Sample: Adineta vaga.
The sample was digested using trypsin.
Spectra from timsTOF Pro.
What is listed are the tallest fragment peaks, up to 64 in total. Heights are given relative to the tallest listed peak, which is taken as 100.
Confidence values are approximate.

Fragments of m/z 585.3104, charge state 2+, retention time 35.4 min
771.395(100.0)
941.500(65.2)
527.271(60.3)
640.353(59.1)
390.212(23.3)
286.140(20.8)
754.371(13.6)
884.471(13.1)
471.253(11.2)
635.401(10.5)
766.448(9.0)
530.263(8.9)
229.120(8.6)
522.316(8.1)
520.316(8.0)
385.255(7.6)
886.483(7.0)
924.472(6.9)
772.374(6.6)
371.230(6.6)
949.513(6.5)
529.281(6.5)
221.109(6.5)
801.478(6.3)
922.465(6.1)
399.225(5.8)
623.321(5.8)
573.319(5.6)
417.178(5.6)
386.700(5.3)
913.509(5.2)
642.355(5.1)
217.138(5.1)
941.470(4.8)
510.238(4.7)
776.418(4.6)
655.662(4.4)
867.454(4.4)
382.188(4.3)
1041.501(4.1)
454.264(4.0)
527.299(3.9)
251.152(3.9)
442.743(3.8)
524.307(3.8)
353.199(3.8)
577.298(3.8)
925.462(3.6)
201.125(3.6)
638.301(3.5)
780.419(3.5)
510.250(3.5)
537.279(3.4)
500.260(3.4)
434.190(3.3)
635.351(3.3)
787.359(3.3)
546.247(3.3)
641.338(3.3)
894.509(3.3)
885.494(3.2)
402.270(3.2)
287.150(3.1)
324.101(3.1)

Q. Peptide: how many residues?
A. 10 residues long.

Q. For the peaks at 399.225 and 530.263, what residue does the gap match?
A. The separation is 131.038, consistent with methionine (M) at residue mass 131.040.

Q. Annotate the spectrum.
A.
201.125: a2
229.120: b2
251.152: int IH
286.140: b3
371.230: a4
390.212: y3
399.225: b4
442.743: y7 2+
471.253: y8 2+
510.238: y4-NH3
527.271: y4
530.263: b5
623.321: y5-NH3
640.353: y5
754.371: y6-NH3
771.395: y6
780.419: b7
867.454: y7-NH3
884.471: y7
924.472: y8-NH3
941.500: y8

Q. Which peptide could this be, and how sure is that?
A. DIGIMIHNTR - confident